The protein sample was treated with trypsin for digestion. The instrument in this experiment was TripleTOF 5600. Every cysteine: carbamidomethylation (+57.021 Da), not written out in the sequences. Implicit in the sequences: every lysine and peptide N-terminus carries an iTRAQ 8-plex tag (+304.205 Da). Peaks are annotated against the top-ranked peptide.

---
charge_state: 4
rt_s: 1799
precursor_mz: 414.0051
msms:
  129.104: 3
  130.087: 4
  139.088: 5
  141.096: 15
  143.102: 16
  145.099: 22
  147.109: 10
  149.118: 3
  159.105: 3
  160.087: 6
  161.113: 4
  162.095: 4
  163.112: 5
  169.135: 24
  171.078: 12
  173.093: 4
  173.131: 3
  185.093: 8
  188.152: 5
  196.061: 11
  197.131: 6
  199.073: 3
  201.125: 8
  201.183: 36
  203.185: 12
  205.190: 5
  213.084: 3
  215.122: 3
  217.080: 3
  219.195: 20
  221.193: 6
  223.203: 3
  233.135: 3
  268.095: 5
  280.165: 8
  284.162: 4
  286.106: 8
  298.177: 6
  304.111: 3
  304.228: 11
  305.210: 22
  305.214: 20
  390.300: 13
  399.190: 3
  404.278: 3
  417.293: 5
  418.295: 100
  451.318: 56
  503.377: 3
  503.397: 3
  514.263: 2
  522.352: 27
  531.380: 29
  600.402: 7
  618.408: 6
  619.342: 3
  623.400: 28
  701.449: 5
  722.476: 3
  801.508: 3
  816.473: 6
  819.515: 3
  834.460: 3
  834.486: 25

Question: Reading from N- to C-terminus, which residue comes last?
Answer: K, that is, lysine.

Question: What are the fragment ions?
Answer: 451.318 [y1 +K] | 522.352 [y2 +A] | 623.400 [y3 +T] | 722.476 [y4 +V] | 819.515 [y5 +P] | 418.295 [b1 +L] | 531.380 [b2 +L] | 618.408 [b3 +S] | 834.486 [b5 +TD] | 801.508 [y5-H2O] | 600.402 [b3-H2O] | 701.449 [b4-H2O] | 816.473 [b5-H2O] | 390.300 [a1] | 503.377 [a2] | 173.093 [int TA] | 217.080 [int TD] | 280.165 [int PVT-H2O] | 298.177 [int PVT] | 304.111 [int STD] | 305.210 [intact tag]

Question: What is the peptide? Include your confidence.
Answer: LLSTDPVTAK, probability 99%

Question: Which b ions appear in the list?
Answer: b1, b2, b3 and b5.